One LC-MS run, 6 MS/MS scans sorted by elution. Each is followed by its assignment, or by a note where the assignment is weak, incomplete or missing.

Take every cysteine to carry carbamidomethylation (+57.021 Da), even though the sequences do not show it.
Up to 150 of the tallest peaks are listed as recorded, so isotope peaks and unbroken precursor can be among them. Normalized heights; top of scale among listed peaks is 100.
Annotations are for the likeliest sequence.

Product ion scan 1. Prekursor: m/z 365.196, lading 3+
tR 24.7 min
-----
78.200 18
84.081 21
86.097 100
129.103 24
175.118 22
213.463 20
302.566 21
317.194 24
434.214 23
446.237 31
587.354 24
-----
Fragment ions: y1 +R = 175.12, y3 +AA = 317.19, y4 +E = 446.24, b4 = 434.21, Imm-L/I = 86.10
Call: GRGYLTEAAR - 90%
Order taken from the database: G1-Y4, L5-T6

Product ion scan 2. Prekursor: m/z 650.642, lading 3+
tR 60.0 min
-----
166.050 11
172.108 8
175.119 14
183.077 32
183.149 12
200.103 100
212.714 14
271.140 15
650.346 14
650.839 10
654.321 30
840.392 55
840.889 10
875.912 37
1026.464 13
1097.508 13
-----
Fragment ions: y1 +R = 175.12, y6 = 654.32, y14++ = 840.39, y15++ +A = 875.91, b2 +AQ = 200.10, b3 +A = 271.14, b2-NH3 = 183.08, a2 = 172.11, y14++ isotope = 840.89
Call: AQAPLWERDNDASSFSR - 90%
Order taken from the database: A1-Q2, P4-D11, A12-S16

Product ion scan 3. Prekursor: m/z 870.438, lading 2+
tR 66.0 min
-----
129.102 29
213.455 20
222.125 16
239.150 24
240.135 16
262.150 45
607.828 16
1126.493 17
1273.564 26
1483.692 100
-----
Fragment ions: y2 +SR = 262.15, y10 = 1126.49, y11 +F = 1273.56, y13 +PL = 1483.69, b2-H2O = 239.15, b2-NH3 = 240.14
Call: KQPLFAGIEYSEDSR - 90%
Order taken from the database: K1-Q2, P3-L4, A6-D13, S14-R15

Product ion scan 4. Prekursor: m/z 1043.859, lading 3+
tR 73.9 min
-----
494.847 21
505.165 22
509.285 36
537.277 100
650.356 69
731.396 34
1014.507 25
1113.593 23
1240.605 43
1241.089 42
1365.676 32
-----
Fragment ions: y6 = 731.40, y9 +PAD = 1014.51, y10 +V = 1113.59, y22++ = 1240.61, y24++ +HI = 1365.68, b5 = 537.28, b6 +I = 650.36, a5 = 509.29
Call: SIAQHISFANPSYLSREDVPADAVEKER - 60%

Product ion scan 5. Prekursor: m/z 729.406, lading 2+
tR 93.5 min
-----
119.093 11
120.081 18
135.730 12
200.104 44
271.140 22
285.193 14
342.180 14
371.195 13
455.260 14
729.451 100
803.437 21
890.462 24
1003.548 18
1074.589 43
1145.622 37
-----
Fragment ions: y7 = 803.44, y8 +S = 890.46, y9 +L = 1003.55, y10 +A = 1074.59, y11 +A = 1145.62, b3 +AGA = 200.10, b6 +IAA = 455.26
Call: AGAIAALSPIMSEVK - 90%
Order taken from the database: A1-A3, P9-K15

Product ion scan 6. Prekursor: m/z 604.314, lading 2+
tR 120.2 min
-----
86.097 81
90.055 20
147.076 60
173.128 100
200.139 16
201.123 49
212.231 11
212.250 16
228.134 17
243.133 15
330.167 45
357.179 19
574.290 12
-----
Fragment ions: y1 +A = 90.06, y2 +G = 147.08, b2 +SI = 201.12, b3 +E = 330.17, y4-NH3 = 357.18, b5-H2O = 574.29, a2 = 173.13, internal-NL-CO = 200.14, internal-NL = 228.13, internal-IE = 243.13, Imm-L/I = 86.10
Call: SIEYVLENLGA - 90%
Order taken from the database: S1-I2, Y4-L9

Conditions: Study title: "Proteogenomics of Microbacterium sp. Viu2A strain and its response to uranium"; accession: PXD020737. The biological material was derived from Microbacterium sp. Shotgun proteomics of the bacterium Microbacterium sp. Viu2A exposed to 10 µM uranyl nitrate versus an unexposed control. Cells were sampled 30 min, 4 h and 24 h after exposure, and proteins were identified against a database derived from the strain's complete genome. Proteins separated briefly by SDS-PAGE, excised as polyacrylamide bands, trypsin-digested; peptides analysed by nanoLC-MS/MS on a Q Exactive HF with a 180-min gradient. Sample details: strain: Viu2A. Proteins were digested with trypsin. Analysis was carried out on Q Exactive HF.